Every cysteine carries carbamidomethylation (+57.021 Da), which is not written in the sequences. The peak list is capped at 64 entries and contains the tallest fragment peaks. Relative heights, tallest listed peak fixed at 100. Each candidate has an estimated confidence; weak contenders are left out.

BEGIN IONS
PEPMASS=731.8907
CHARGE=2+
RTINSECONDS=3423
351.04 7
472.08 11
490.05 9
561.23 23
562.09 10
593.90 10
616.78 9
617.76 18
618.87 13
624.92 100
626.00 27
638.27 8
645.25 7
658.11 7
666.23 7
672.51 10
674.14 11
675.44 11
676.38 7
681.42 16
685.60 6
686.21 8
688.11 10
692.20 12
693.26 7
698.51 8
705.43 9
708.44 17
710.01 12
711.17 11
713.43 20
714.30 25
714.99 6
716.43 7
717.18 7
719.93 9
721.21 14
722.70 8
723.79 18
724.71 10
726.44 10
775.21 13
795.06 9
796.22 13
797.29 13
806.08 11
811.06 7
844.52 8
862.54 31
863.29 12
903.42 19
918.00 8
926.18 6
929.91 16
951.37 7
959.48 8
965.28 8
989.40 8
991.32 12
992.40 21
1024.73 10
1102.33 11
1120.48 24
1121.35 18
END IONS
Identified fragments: b4 at 472.08, y4 at 561.23, y4 isotope at 562.09, y10++ at 624.92, b6 at 658.11, y11++ at 681.42, y5 at 692.20, y7 at 862.54, b9 at 989.40, y8 at 991.32, b10 or y9-H2O at 1102.33, y9 at 1120.48, y9 isotope at 1121.35
Likeliest peptide: TIKEEGLMSLWR [very strong]
PTMs: none | Chemical formula: C65H107N17O19S | Calculated mass: 1461.7650 Da | Matched intensity: 33% | Residues whose order the peaks leave open: L10-R12

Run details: The peptides result from digestion with trypsin. MS2 fragmentation method: CID. Low-resolution MS/MS; allow 0.5 m/z on fragment masses.